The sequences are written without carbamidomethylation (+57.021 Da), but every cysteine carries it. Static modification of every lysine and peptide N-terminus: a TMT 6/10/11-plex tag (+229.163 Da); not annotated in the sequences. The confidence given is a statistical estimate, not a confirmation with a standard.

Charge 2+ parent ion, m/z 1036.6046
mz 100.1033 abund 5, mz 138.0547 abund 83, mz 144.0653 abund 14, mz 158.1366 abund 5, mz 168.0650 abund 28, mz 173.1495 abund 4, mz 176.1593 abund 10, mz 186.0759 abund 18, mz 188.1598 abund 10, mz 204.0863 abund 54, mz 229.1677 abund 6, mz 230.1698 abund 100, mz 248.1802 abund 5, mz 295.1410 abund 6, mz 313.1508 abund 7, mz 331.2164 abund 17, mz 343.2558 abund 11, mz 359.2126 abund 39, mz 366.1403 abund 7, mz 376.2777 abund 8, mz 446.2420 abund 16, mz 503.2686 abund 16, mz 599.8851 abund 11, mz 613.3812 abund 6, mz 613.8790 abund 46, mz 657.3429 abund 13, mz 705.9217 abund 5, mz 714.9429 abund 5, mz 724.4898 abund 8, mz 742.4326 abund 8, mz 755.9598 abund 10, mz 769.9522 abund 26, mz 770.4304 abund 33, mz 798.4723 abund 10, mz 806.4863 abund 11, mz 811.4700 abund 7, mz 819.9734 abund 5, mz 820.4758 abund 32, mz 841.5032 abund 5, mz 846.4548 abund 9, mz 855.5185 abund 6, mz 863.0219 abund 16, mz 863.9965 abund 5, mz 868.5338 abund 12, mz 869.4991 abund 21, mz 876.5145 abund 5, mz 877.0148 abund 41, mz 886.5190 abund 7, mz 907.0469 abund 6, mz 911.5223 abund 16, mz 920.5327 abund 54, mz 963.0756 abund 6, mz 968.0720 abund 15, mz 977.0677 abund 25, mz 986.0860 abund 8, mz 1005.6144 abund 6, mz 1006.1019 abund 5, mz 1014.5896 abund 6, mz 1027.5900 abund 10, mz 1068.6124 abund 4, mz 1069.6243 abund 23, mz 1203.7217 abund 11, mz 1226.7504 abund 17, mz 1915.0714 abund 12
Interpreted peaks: y8 = 846.4548, y9 +K = 1203.7217, b1 +E = 359.2126, b2 +S = 446.2420, b3 +G = 503.2686, b5 +PG = 657.3429, b6 +L = 770.4304, b7 +V = 869.4991, b8 +K = 1226.7504, b8++ = 613.8790, b10++ +PS = 705.9217, b11++ +Q = 769.9522, b12++ +T = 820.4758, b13++ +L = 877.0148, b14++ +S = 920.5327, b15++ +L = 977.0677, b12-H2O++ = 811.4700, b14-H2O++ = 911.5223, b15-H2O++ = 968.0720, a1 = 331.2164, a6 = 742.4326, a7 = 841.5032, p-H2O++ = 1027.5900, internal PSQ-H2O = 295.1410, internal PSQ = 313.1508, internal PGLVK = 724.4898, tag ion = 230.1698
Candidates:
  ESGPGLVKPSQTLSLT (99%)
PTMs: only the fixed ones
Formula: C86[13C]8H160N20[15N]2O29
Calculated monoisotopic mass: 2071.1931 Da
Precursor error: +0.8 ppm
Cleavages seen: 13 of 15
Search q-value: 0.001
Measured neutral mass: 2071.195 Da
Peptide ends: one end was not made by the enzyme

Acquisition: The sample was obtained from Equus caballus. Sample conditions: material: saliva; mixed conditions: acute abdominal disease and healthy horses with pooled internal standard. Digestion of the proteins employed trypsin. The instrument was Q Exactive Plus.